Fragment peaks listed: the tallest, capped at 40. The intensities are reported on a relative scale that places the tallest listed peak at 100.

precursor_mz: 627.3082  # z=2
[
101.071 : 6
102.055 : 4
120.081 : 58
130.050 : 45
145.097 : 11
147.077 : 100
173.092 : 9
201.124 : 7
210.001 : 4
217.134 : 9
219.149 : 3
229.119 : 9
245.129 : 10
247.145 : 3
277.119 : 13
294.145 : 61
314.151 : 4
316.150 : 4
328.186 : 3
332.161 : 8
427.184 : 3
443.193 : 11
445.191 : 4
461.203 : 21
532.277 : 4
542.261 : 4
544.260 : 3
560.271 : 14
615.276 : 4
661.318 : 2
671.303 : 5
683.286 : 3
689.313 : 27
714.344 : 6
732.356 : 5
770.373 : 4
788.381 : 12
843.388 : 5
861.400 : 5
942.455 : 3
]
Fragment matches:
m/z 101.07: imm(Q)
m/z 102.06: imm(E)
m/z 120.08: imm(F)
m/z 130.05: y1-NH3
m/z 145.10: a2
m/z 147.08: y1
m/z 173.09: b2
m/z 201.12: internal EV-CO
m/z 217.13: internal PF-CO
m/z 219.15: internal VF-CO
m/z 229.12: internal EV
m/z 245.13: internal PF
m/z 247.15: internal VF
m/z 277.12: y2-NH3
m/z 294.15: y2
m/z 314.15: internal PFS-H2O
m/z 316.15: internal SEV
m/z 328.19: internal VEV
m/z 332.16: internal PFS
m/z 445.19: internal SEVE
m/z 461.20: internal PFSE
m/z 560.27: internal PFSEV
m/z 615.28: b6-H2O
m/z 689.31: internal PFSEVE
m/z 714.34: b7-H2O
m/z 732.36: b7
m/z 843.39: b8-H2O
m/z 861.40: b8
m/z 942.46: b9-H2O
Best hit: TAPFSEVEVFQ
Estimated confidence: 99%
Modified residues: none
Elemental formula: C58H84N12O19
Mass error: +3.4 ppm
Explained intensity: 89%
Bond coverage: 5 of 10
Protein match: Microtubule-associated protein futsch-like (LOC116298974, A0A6P8ICI1)
Protein positions: 82-92
Specificity: one end was not made by the enzyme

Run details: organism=Actinia fragacea. Experimental condition: extract: SDT buffer protein extract, trypsin digest. The peptides result from digestion with trypsin. Note that the data were acquired on Q Exactive HF with HCD fragmentation.